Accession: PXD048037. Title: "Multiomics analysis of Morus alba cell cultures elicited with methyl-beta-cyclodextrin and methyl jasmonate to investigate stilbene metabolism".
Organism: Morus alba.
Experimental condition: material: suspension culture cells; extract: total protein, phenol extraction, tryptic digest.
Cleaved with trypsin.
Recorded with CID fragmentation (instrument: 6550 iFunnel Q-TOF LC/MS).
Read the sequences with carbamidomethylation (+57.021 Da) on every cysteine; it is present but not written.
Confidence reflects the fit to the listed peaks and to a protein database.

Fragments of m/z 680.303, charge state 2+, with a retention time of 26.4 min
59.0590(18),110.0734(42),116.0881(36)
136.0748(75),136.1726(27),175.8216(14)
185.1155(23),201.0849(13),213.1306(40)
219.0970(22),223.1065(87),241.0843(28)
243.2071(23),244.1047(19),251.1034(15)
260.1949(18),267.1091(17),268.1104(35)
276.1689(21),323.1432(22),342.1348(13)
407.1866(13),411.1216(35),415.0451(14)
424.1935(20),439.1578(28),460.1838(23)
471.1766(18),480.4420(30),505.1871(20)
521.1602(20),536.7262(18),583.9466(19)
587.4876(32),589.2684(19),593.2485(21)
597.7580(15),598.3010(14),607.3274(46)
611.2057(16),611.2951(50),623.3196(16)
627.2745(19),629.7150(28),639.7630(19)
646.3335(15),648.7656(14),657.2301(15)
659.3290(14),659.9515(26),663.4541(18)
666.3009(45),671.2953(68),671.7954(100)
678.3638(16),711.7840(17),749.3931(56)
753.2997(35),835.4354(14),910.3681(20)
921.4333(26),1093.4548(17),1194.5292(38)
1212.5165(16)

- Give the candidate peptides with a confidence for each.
  [Formyl]-HTGDGDAAPSFTR
How sure: 85%
Not ruled out: none of these - 15%

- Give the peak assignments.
  - immonium H, 110.0734
- b2, 267.1091
- y2, 276.1689
- y8-NH3 2+, 424.1935
- b4, 439.1578
- b10-H2O 2+, 460.1838
- y12-NH3 2+, 589.2684
- b12 2+, 593.2485
- y5, 607.3274
- b6, 611.2057
- p-H2O 2+, 671.2953
- p-NH3 2+, 671.7954
- y6, 678.3638
- y7, 749.3931
- y9, 921.4333
- y12, 1194.5292

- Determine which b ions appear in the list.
  b2, b4, b6 and b12.

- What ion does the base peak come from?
  Peak at m/z 671.7954, assigned p-NH3 2+: the whole peptide after loss of ammonia.